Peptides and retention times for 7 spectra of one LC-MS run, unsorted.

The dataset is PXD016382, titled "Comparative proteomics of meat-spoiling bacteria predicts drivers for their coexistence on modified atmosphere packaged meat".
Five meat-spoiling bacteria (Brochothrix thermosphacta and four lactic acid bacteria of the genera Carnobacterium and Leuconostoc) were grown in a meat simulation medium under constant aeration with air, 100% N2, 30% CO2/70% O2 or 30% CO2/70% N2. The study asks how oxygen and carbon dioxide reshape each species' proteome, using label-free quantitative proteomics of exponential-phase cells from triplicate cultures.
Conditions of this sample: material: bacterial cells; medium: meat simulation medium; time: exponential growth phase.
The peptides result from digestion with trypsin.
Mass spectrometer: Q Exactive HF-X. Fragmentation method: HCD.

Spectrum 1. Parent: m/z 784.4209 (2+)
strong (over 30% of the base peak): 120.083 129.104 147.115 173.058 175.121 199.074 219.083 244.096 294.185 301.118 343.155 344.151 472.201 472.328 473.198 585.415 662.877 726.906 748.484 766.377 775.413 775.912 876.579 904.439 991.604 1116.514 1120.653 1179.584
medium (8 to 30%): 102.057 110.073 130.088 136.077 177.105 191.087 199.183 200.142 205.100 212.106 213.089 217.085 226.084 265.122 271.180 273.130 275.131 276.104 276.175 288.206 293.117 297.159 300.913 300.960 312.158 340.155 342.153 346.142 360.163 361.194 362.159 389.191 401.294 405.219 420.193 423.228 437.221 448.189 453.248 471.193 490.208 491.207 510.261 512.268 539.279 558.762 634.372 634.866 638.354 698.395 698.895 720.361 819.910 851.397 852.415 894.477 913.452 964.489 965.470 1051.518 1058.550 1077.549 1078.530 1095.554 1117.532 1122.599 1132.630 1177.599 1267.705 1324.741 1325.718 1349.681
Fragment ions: 175.121 y1+ +R | 288.206 y2+ +L | 401.294 y3+ +L | 472.328 y4+ +A | 585.415 y5+ +I | 748.484 y6+ +Y | 876.579 y7+ +K | 991.604 y8+ +D | 1120.653 y9+ +E | 634.372 y10++ +F | 1324.741 y11+ +G | 662.877 y11++ | 698.395 y12++ +A | 726.906 y13++ +G | 173.058 b2+ +DG | 244.096 b3+ +A | 301.118 b4+ +G | 448.189 b5+ +F | 271.180 y2-NH3+ | 226.084 b3-H2O+ | 420.193 a5+ | 775.413 precursor-H2O++ | 775.912 precursor-NH3++ | 102.057 imm(E) | 120.083 imm(F) | 136.077 imm(Y) | 698.895 y12++ M+1
Proposed peptide: DGAGFEDKYIALLR
Assignment confidence: 99%
Lower-ranked matches: nothing close
Retention time: 54.3 min

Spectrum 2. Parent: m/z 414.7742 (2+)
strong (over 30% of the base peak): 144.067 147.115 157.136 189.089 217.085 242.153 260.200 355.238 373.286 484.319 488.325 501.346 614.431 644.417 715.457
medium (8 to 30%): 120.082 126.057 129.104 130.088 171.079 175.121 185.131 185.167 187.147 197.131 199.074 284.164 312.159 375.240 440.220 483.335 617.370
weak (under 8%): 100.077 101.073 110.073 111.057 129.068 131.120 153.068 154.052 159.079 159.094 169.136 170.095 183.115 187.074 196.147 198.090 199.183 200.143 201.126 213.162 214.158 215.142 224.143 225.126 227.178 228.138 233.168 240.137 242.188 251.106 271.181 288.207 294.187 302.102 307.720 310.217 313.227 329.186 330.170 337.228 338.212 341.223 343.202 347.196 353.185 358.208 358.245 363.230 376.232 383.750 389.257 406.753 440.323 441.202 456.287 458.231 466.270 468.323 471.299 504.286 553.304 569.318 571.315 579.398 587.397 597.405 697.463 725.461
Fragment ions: 175.121 y1+ +R | 288.207 y2+ +L | 375.240 y3+ +S | 488.325 y4+ +I | 587.397 y5+ +V | 644.417 y6+ +G | 715.457 y7+ +A | 185.131 b2+ +LA | 242.153 b3+ +G | 341.223 b4+ +V | 271.181 y2-NH3+ | 471.299 y4-NH3+ | 224.143 b3-H2O+ | 157.136 a2+ | 214.158 a3+ | 313.227 a4+ | 228.138 int. AGV
Proposed peptide: LAGVISLR
Assignment confidence: 99%
Lower-ranked matches: nothing close
Retention time: 45.7 min

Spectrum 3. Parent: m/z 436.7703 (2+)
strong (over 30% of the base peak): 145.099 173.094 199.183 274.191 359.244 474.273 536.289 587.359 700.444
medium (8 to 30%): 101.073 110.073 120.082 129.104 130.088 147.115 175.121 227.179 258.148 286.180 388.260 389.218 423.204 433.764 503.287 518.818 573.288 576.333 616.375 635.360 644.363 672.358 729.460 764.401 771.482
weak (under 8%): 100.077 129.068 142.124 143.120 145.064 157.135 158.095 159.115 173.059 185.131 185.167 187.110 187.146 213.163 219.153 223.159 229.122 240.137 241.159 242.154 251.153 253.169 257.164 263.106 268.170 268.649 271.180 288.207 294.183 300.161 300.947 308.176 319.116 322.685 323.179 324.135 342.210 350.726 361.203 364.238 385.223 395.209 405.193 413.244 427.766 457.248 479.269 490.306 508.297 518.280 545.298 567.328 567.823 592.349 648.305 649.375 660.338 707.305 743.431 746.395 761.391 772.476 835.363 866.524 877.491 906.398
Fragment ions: 175.121 y1+ +R | 288.207 y2+ +L | 359.244 y3+ +A | 474.273 y4+ +D | 587.359 y5+ +I | 294.183 y5++ | 700.444 y6+ +L | 350.726 y6++ | 771.482 y7+ +A | 173.094 b2+ +TA | 286.180 b3+ +L | 158.095 y1-NH3+ | 271.180 y2-NH3+ | 457.248 y4-NH3+ | 342.210 y6-NH3++ | 268.170 b3-H2O+ | 145.099 a2+ | 427.766 precursor-H2O++ | 157.135 int. AL-CO | 185.131 int. AL | 199.183 int. LI-CO | 227.179 int. LI | 229.122 int. ID | 300.161 int. IDA | 413.244 int. ALID
Proposed peptide: TALIDALR
Assignment confidence: 99%
Lower-ranked matches: nothing close
Another precursor seems to contribute: LRDMGVVFDVR (3+), giving 274.191 y2+ | 385.223 b3+ | 389.218 y3+ | 536.289 y4+ | 573.288 b5+ | 635.360 y5+ | 672.358 b6+
Retention time: 48.4 min

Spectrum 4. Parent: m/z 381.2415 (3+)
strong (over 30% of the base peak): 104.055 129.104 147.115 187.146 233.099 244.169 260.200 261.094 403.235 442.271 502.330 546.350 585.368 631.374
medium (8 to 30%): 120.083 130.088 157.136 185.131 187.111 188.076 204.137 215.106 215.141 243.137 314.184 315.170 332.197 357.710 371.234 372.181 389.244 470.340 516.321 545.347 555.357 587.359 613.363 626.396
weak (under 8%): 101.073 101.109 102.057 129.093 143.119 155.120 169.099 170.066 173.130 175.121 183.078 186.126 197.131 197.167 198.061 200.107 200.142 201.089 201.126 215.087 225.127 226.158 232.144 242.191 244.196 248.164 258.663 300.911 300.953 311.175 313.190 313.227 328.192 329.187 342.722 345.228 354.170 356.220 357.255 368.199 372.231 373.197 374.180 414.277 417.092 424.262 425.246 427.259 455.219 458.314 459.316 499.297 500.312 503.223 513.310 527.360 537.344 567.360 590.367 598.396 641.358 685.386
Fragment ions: 147.115 y1+ +K | 204.137 y2+ +G | 332.197 y3+ +Q | 403.235 y4+ +A | 516.321 y5+ +L | 258.663 y5++ | 587.359 y6+ +A | 200.142 b2+ +KA | 329.187 b3+ +E | 442.271 b4+ +L | 555.357 b5+ +L | 626.396 b6+ +A | 129.104 y1-H2O+ | 130.088 y1-NH3+ | 186.126 y2-H2O+ | 187.111 y2-NH3+ | 314.184 y3-H2O+ | 315.170 y3-NH3+ | 499.297 y5-NH3+ | 311.175 b3-H2O+ | 424.262 b4-H2O+ | 425.246 b4-NH3+ | 537.344 b5-H2O+ | 101.109 a1+ | 414.277 a4+ | 527.360 a5+ | 598.396 a6+ | 313.190 int. LAQ | 356.220 int. ELL | 427.259 int. AELL | 101.073 imm(Q) | 102.057 imm(E)
Proposed peptide: KAELLALAQGK
Assignment confidence: 99%
Lower-ranked matches: nothing close
Retention time: 42.4 min

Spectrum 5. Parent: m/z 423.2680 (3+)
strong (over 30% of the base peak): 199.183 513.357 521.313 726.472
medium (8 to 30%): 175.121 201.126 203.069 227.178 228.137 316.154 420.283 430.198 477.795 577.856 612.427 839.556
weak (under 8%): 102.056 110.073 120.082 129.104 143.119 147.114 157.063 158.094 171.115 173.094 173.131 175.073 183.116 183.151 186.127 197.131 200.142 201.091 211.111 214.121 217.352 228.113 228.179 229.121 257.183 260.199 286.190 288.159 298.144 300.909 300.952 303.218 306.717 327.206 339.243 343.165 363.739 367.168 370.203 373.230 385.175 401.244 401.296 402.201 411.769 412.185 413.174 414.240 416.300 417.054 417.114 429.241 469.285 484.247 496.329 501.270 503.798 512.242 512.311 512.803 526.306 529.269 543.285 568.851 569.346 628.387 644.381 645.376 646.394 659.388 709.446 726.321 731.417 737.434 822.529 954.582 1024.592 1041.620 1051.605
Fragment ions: 175.121 y1+ +R | 303.218 y2+ +K | 416.300 y3+ +L | 513.357 y4+ +P | 257.183 y4++ | 612.427 y5+ +V | 306.717 y5++ | 726.472 y6+ +N | 363.739 y6++ | 839.556 y7+ +L | 420.283 y7++ | 954.582 y8+ +D | 477.795 y8++ | 1041.620 y9+ +S | 521.313 y9++ | 577.856 y10++ +L | 227.178 b2+ +IL | 429.241 b4+ +SD | 158.094 y1-NH3+ | 286.190 y2-NH3+ | 200.142 y3-NH3++ | 496.329 y4-NH3+ | 709.446 y6-NH3+ | 822.529 y7-NH3+ | 411.769 y7-NH3++ | 469.285 y8-NH3++ | 1024.592 y9-NH3+ | 512.311 y9-H2O++ | 512.803 y9-NH3++ | 568.851 y10-H2O++ | 569.346 y10-NH3++ | 737.434 b7-H2O+ | 199.183 a2+ | 401.244 a4+ | 173.131 int. LS-CO | 175.073 int. SD-CO | 183.116 int. LS-H2O | 186.127 int. NV-CO | 197.131 int. VP | 201.126 int. LS | 203.069 int. SD | 214.121 int. NV | 228.137 int. LN | 229.121 int. DL | 298.144 int. LSD-H2O | 316.154 int. LSD | 327.206 int. LNV | 339.243 int. PLK | 343.165 int. DLN | 430.198 int. SDLN
Proposed peptide: ILSDLNVPLKR
Assignment confidence: 99%
Lower-ranked matches: nothing close
Retention time: 44.7 min

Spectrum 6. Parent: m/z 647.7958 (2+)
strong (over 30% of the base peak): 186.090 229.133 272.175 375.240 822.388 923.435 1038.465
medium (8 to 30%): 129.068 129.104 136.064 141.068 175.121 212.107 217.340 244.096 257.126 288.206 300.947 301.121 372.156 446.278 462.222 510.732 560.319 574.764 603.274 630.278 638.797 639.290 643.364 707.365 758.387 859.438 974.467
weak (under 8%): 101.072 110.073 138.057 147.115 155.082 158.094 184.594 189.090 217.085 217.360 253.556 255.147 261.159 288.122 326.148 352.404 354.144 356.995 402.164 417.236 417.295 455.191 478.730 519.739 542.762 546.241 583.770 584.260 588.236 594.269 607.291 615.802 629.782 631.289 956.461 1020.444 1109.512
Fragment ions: 175.121 y1+ +R | 288.206 y2+ +L | 375.240 y3+ +S | 446.278 y4+ +A | 560.319 y5+ +N | 707.365 y6+ +M(ox) | 822.388 y7+ +D | 923.435 y8+ +T | 462.222 y8++ | 1038.465 y9+ +D | 519.739 y9++ | 1109.512 y10+ +A | 583.770 y11++ +G | 129.068 b2+ +AG | 186.090 b3+ +G | 257.126 b4+ +A | 372.156 b5+ +D | 588.236 b7+ +TD | 643.364 y6-CH4SO+ | 758.387 y7-CH4SO+ | 859.438 y8-CH4SO+ | 974.467 y9-CH4SO+ | 1020.444 y9-H2O+ | 510.732 y9-H2O++ | 574.764 y11-H2O++ | 603.274 y12-H2O++ | 354.144 b5-H2O+ | 455.191 b6-H2O+ | 101.072 a2+ | 158.094 a3+ | 229.133 a4+ | 638.797 precursor-H2O++ | 639.290 precursor-NH3++ | 189.090 int. DT-CO | 217.085 int. DT | 244.096 int. GAD | 288.122 int. ADT | 301.121 int. GGAD
Proposed peptide: AGGADTDM(ox)NASLR
Assignment confidence: 99%
Lower-ranked matches: nothing close
Retention time: 25.9 min

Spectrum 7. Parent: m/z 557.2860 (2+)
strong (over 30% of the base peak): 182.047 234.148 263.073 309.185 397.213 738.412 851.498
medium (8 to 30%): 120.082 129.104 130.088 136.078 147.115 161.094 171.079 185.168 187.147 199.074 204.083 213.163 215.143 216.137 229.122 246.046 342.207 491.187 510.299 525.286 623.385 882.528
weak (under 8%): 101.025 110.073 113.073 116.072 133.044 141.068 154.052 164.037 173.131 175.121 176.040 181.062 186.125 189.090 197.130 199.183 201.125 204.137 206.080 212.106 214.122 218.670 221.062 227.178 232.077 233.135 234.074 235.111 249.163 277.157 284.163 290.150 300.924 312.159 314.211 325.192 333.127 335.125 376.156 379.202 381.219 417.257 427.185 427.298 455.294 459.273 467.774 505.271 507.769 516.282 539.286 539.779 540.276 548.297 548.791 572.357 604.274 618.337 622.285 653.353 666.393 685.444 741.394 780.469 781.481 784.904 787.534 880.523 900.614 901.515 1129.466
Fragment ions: 147.115 y1+ +K | 234.148 y2+ +S | 397.213 y3+ +Y | 510.299 y4+ +I | 623.385 y5+ +L | 738.412 y6+ +D | 851.498 y7+ +L | 263.073 b2+ +DM(ox) | 376.156 b3+ +L | 491.187 b4+ +D | 604.274 b5+ +L | 129.104 y1-H2O+ | 130.088 y1-NH3+ | 216.137 y2-H2O+ | 379.202 y3-H2O+ | 199.074 b2-CH4SO+ | 312.159 b3-CH4SO+ | 427.185 b4-CH4SO+ | 540.276 b5-CH4SO+ | 525.286 precursor-CH4SO++ | 342.207 int. LDL | 455.294 int. LDLI | 505.271 int. DLIY | 136.078 imm(Y)
Proposed peptide: DM(ox)LDLIYSK
Assignment confidence: 99%
Lower-ranked matches: nothing close
Retention time: 47.6 min